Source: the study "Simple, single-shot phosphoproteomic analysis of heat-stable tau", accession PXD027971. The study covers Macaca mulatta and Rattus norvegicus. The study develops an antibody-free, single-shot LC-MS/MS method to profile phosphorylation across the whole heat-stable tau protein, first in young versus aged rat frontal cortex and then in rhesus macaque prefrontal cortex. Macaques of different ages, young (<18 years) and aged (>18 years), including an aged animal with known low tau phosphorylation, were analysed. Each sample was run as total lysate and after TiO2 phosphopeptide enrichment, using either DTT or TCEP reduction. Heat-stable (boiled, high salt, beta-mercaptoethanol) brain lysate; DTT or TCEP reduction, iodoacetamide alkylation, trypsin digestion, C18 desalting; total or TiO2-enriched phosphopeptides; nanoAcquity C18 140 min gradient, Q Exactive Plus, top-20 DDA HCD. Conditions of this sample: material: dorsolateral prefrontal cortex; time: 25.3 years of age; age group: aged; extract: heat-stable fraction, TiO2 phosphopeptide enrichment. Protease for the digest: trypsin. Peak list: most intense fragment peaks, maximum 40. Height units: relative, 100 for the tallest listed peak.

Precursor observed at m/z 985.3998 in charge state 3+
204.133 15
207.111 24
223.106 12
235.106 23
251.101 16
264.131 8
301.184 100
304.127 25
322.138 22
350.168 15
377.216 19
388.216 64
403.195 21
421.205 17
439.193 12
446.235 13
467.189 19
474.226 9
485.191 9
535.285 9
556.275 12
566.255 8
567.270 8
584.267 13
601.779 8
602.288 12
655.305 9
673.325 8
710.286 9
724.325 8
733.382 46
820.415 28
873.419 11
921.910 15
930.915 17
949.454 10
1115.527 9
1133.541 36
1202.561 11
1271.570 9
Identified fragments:
  204.133 y(2)
  301.184 y(3)
  388.216 y(4)
  535.285 y(5)
  733.382 y(7)
  820.415 y(8)
  949.454 y(9)
  1133.541 y(11)
  567.270 y(11)^2+
  235.106 b(2)
  322.138 b(3)
  584.267 b(5)
  655.305 b(6)
  1115.527 y(11)-H2O
  1202.561 y(12)-H3PO4
  601.779 y(12)-H3PO4^2+
  930.915 y(18)-H3PO4^2+
  304.127 b(3)-H2O
  467.189 b(4)-H2O
  566.255 b(5)-H2O
  724.325 b(7)-H2O
  207.111 a(2)
  556.275 a(5)
  223.106 int(YS-CO)
  251.101 int(YS)
  350.168 int(SYV)
  421.205 int(SYVA)
Best candidate: AYSYVASSS(ph)PPLS(ph)PSS(ph)PSESPTFSPGK - 0.70; else AYSYVASS(ph)SPPLS(ph)PSS(ph)PSESPTFSPGK - 0.15; else AYSYVAS(ph)SSPPLS(ph)PSS(ph)PSESPTFSPGK - 0.10
Localization is not certain.
Observed mass: 2953.178 Da